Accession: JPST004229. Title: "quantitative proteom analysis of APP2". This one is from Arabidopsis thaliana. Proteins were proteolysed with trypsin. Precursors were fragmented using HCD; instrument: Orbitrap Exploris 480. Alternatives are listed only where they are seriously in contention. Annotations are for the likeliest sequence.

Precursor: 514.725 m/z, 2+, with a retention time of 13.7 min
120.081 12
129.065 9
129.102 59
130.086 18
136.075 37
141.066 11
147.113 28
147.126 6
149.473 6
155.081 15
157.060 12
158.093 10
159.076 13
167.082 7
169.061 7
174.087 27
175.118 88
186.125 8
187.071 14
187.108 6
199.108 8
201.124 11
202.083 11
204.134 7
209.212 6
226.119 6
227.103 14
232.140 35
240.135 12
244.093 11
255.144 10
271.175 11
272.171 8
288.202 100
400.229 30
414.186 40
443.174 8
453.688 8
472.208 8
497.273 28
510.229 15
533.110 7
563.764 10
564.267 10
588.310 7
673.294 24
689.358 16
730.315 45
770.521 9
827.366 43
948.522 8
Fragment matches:
m/z 136.08: imm Y
m/z 158.09: y1-NH3
m/z 174.09: a2
m/z 175.12: y1
m/z 202.08: b2
m/z 232.14: y2
m/z 414.19: y7^2
m/z 510.23: y4
m/z 673.29: y5
m/z 730.32: y6
m/z 827.37: y7
Ranked matches:
1. NSPGYYDGR (prob. 99%)
Mods: none
Chemical formula: C44H61N13O16
Intensity explained: 39%
Cleavages seen: 6 of 8
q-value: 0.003
Precursor neutral mass: 1027.435 Da